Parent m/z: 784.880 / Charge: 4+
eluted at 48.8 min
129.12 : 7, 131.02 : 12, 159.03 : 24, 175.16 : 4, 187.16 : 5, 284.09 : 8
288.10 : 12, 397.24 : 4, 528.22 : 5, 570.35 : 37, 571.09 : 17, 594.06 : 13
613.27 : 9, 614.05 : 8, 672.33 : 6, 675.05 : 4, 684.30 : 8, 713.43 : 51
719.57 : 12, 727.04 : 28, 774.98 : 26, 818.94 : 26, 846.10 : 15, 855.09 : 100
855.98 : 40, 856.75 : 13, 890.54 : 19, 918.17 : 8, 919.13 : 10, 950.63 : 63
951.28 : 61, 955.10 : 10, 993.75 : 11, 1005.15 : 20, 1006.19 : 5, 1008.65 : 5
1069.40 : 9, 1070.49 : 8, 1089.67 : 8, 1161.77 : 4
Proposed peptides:
1) SAEPADLMGSPTAEAPSSPDGEEARAAPLRR [probable, 90%]
Formula: C129H210N40O49S | Calculated monoisotopic mass: 3135.4891 Da | Matched intensity: 60% | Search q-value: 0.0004 | Protein's organism: Mus musculus | Measured neutral mass: 3135.491 Da
Peak assignments:
129.12 : 7 [?], 131.02 : 12 [a2], 159.03 : 24 [b2], 175.16 : 4 [y1], 187.16 : 5 [?], 284.09 : 8 [?]
288.10 : 12 [b3], 397.24 : 4 [?], 528.22 : 5 [?], 570.35 : 37 [y16 3+], 571.09 : 17 [b6], 594.06 : 13 [y17 3+]
613.27 : 9 [y11 2+], 614.05 : 8 [?], 672.33 : 6 [?], 675.05 : 4 [?], 684.30 : 8 [b7], 713.43 : 51 [?]
719.57 : 12 [y13 2+], 727.04 : 28 [y21 3+], 774.98 : 26 [y23 3+], 818.94 : 26 [?], 846.10 : 15 [y16-H2O 2+], 855.09 : 100 [y16 2+]
855.98 : 40 [?], 856.75 : 13 [?], 890.54 : 19 [y17 2+], 918.17 : 8 [y27 3+], 919.13 : 10 [?], 950.63 : 63 [y28 3+]
951.28 : 61 [?], 955.10 : 10 [y18 2+], 993.75 : 11 [y29 3+], 1005.15 : 20 [?], 1006.19 : 5 [?], 1008.65 : 5 [?]
1069.40 : 9 [?], 1070.49 : 8 [?], 1089.67 : 8 [y21 2+], 1161.77 : 4 [y23 2+]

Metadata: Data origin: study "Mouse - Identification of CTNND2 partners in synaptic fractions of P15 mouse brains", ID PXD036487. The sample under study is from Mus musculus. The sample: strain: Swiss; material: brain synaptic membrane fraction; time: postnatal day 15. Digestion: trypsin. Fragment spectra were generated by HCD and measured on Orbitrap Fusion. Fragment m/z values are accurate only to about 0.5.